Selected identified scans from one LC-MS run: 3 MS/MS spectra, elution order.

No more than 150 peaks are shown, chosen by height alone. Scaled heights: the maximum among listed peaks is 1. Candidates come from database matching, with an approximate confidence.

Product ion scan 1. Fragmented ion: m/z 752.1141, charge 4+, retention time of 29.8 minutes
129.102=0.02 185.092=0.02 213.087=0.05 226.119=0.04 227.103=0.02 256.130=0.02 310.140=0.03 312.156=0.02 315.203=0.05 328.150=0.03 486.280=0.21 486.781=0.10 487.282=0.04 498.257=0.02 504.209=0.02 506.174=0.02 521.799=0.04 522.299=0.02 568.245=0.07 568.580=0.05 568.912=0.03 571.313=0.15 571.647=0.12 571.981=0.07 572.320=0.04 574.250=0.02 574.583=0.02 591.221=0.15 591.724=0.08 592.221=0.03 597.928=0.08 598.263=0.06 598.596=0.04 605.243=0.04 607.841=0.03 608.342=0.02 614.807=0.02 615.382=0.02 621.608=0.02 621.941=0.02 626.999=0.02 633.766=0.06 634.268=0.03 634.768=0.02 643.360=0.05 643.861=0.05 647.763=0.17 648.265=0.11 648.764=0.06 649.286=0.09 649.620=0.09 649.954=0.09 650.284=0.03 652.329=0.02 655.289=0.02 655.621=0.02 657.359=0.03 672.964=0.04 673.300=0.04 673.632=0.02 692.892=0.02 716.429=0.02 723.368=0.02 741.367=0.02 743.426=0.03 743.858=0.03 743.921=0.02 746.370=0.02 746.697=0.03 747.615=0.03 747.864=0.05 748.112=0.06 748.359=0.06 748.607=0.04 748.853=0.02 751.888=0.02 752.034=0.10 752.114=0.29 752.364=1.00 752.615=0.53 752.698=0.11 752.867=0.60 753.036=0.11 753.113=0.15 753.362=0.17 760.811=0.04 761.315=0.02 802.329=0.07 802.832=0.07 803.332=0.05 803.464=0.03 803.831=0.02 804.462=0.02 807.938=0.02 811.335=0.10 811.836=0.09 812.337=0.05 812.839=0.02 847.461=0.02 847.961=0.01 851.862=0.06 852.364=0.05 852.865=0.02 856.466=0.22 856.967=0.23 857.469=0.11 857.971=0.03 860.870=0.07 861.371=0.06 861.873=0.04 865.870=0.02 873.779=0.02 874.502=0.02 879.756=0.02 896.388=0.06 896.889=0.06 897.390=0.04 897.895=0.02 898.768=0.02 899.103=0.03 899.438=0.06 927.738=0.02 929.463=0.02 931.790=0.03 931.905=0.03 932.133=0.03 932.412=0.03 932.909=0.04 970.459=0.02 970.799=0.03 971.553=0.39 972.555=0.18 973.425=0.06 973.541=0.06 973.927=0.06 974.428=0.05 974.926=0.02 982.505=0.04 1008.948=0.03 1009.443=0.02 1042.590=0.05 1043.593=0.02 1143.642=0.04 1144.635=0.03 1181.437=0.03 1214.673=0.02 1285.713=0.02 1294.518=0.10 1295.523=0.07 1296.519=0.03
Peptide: PDVGPC[Carbamidomethyl]HEC[Carbamidomethyl]EIPETVAATAPASTTAKPAK 99%
PTMs: carbamidomethylation on C6 and carbamidomethylation on C9
What each peak is: y3+ (315.20); y6+ (615.38); y7+ (716.43); y8+ (803.46); y9+ (874.50); y10+ (971.55); y10++ (486.28); y11+ (1042.59); y11++ (521.80); y12+ (1143.64); y13+ (1214.67); y13++ (607.84); y14+ (1285.71); y14++ (643.36); y15++ (692.89); y17++ (807.94); y18++ (856.47); y18+++ (571.31); y25+++ (879.76); y26+++ (898.77); y27+++ (931.79); b2+ (213.09); b3+ (312.16); b10+ (1181.44); b10++ (591.22); b11+ (1294.52); b11++ (647.76); b13++ (760.81); b14++ (811.34); b15++ (860.87); b16++ (896.39); b17++ (931.91); y1-H2O+ (129.10); y18-H2O++ (847.46); b14-H2O++ (802.33); b15-H2O++ (851.86); b18-H2O++ (973.43); b19-H2O++ (1008.95); a2+ (185.09); parent-H2O++++ (747.62); parent-NH3++++ (747.86); parent++++ (752.11); int. PE (227.10); int. PAS (256.13); int. PET-H2O (310.14); int. PET (328.15); int. PETVA (498.26); y10++ M+1 (486.78); y10++ M+2 (487.28); y11++ M+1 (522.30); y18+++ M+1 (571.65); y18+++ M+2 (571.98); y18+++ M+3 (572.32); b10++ M+1 (591.72); b10++ M+2 (592.22); y13++ M+1 (608.34); y14++ M+1 (643.86); b11++ M+1 (648.27); b11++ M+2 (648.76); parent-NH3++++ M+1 (748.11); parent-NH3++++ M+2 (748.36); parent-NH3++++ M+3 (748.61); parent++++ M+1 (752.36); parent++++ M+2 (752.62); parent++++ M+3 (752.87); b13++ M+1 (761.32); b14-H2O++ M+1 (802.83); b14-H2O++ M+2 (803.33); b14-H2O++ M+3 (803.83); y8+ M+1 (804.46); b14++ M+1 (811.84); b14++ M+2 (812.34); b14++ M+3 (812.84); y18-H2O++ M+1 (847.96); b15-H2O++ M+1 (852.36); b15-H2O++ M+2 (852.87); y18++ M+1 (856.97); y18++ M+2 (857.47); y18++ M+3 (857.97); b15++ M+1 (861.37); b15++ M+2 (861.87); b16++ M+1 (896.89); b16++ M+2 (897.39); b16++ M+3 (897.90); y26+++ M+1 (899.10); y26+++ M+2 (899.44); b17++ M+1 (932.41); b17++ M+2 (932.91); y10+ M+1 (972.56); b18-H2O++ M+1 (973.93); b18-H2O++ M+2 (974.43); b18-H2O++ M+3 (974.93); b19-H2O++ M+1 (1009.44); y11+ M+1 (1043.59); y12+ M+1 (1144.64); b11+ M+1 (1295.52); b11+ M+2 (1296.52)

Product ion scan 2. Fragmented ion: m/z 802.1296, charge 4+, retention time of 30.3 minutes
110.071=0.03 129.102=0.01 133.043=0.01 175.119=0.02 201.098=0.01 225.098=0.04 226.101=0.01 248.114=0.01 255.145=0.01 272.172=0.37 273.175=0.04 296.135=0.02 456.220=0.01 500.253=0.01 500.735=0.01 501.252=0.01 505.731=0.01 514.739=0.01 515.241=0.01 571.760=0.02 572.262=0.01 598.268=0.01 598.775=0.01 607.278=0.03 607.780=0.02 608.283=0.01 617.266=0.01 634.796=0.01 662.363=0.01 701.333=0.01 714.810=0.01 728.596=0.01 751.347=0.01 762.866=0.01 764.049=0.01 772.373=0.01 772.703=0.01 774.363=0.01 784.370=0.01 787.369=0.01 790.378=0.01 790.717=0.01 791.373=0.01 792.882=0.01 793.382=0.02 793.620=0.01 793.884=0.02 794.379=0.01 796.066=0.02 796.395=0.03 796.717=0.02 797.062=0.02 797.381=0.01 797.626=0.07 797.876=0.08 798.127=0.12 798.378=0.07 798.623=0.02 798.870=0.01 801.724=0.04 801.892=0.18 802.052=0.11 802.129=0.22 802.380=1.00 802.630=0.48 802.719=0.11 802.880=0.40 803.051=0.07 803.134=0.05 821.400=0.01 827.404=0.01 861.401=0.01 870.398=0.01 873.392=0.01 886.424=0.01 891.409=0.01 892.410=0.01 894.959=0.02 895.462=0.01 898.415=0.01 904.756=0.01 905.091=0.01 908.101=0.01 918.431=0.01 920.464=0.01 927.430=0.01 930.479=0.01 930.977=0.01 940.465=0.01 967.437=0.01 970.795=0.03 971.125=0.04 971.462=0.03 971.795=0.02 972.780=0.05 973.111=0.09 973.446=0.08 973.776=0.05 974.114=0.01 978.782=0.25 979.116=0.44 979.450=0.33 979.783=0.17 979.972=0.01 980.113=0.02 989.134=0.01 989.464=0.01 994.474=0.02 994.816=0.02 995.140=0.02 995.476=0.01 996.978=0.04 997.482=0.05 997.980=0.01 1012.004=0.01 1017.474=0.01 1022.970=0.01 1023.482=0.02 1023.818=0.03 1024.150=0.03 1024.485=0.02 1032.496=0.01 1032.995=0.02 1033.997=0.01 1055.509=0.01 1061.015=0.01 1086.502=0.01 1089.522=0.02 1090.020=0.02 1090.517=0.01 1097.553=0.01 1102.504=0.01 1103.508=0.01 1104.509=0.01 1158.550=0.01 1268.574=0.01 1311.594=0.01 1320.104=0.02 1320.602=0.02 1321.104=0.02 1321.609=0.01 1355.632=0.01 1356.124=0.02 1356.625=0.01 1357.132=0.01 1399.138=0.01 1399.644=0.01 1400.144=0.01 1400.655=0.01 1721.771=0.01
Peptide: HSAPTGPGWHNAPTLQSWEESHAPSRDPR 90%
PTMs: none
What each peak is: y1+ (175.12); y2+ (272.17); y17++ (996.98); y18++ (1032.50); y19++ (1089.52); y20+++ (772.37); y26+++ (970.80); y27+++ (994.47); y28+++ (1023.48); b2+ (225.10); b3+ (296.14); b9+ (891.41); b10++ (514.74); b11++ (571.76); b12++ (607.28); b15++ (762.87); b27+++ (978.78); y2-NH3+ (255.15); b9-H2O+ (873.39); b10-H2O++ (505.73); b12-H2O++ (598.27); parent-H2O++++ (797.63); parent-NH3++++ (797.88); parent++++ (802.13); int. PSRD (456.22); imm. H (110.07); b2+ M+1 (226.10); y2+ M+1 (273.18); b10++ M+1 (515.24); b11++ M+1 (572.26); b12++ M+1 (607.78); b12++ M+2 (608.28); y20+++ M+1 (772.70); parent-NH3++++ M+1 (798.13); parent-NH3++++ M+2 (798.38); parent-NH3++++ M+3 (798.62); b9+ M+1 (892.41); y26+++ M+1 (971.13); y26+++ M+2 (971.46); y26+++ M+3 (971.80); b27+++ M+1 (979.12); b27+++ M+2 (979.45); b27+++ M+3 (979.78); y27+++ M+1 (994.82); y17++ M+1 (997.48); y17++ M+2 (997.98); y28+++ M+1 (1023.82); y28+++ M+2 (1024.15); y28+++ M+3 (1024.49); y18++ M+1 (1033.00); y19++ M+1 (1090.02); y19++ M+2 (1090.52)

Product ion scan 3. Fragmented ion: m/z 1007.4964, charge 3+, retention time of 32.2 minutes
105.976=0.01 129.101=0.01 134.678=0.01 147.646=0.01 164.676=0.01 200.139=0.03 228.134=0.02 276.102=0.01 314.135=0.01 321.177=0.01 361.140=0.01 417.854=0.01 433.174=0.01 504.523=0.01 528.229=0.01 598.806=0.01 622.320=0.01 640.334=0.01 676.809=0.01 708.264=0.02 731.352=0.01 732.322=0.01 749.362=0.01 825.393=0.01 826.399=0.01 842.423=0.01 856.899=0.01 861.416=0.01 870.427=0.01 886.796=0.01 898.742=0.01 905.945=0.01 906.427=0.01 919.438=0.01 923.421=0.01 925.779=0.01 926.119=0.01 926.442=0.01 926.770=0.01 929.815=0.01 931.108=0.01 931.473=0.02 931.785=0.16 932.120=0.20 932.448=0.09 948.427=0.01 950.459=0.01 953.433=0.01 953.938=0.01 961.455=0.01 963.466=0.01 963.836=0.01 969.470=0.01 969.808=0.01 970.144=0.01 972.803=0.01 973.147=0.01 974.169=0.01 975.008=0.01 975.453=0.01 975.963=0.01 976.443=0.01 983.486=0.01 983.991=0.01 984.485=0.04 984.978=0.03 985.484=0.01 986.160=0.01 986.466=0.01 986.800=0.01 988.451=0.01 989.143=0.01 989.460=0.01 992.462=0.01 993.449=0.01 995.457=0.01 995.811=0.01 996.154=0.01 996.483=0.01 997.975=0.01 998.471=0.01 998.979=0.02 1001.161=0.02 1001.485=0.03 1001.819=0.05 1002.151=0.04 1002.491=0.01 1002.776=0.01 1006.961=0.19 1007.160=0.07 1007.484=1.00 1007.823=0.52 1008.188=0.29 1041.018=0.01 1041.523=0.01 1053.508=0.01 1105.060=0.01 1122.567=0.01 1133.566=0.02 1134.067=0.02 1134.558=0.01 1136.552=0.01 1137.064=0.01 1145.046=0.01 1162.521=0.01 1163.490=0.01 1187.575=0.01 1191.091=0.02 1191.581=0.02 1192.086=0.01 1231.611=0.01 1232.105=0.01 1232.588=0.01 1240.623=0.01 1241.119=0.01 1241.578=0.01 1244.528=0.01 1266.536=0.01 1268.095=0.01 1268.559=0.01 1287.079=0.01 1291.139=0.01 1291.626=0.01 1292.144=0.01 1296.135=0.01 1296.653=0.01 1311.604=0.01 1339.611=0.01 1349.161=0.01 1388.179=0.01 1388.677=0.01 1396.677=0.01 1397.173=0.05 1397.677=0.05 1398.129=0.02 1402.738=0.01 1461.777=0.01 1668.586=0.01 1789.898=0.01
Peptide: NLPDTVDGQLPMGPHSRASQVAPETTSSK 90%
PTMs: none
What each peak is: y3+ (321.18); y7+ (749.36); y17++ (870.43); y19++ (984.49); y20++ (1041.02); y21++ (1105.06); y22++ (1133.57); y23++ (1191.09); y24++ (1240.62); y25++ (1291.14); y27++ (1397.17); y27+++ (931.79); b2+ (228.13); b6+ (640.33); b10+ (1053.51); b22++ (1136.55); y1-H2O+ (129.10); y7-H2O+ (731.35); y12-H2O+ (1187.58); y17-H2O++ (861.42); y24-H2O++ (1231.61); y24-NH3++ (1232.11); y27-H2O++ (1388.18); y27-NH3++ (1388.68); b6-H2O+ (622.32); b9-NH3+ (923.42); a2+ (200.14); int. PDT (314.14); int. PDTVD (528.23); y27+++ M+1 (932.12); y27+++ M+2 (932.45); y19++ M+1 (984.98); y19++ M+2 (985.48); y20++ M+1 (1041.52); y22++ M+1 (1134.07); b22++ M+1 (1137.06); y24++ M+1 (1241.12); y27++ M+1 (1397.68)

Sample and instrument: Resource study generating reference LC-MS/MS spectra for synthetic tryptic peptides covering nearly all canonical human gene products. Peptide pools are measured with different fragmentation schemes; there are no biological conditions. Conditions of this sample: run type: standard. Fragmentation mode: HCD. Sample: chemically synthesised peptides.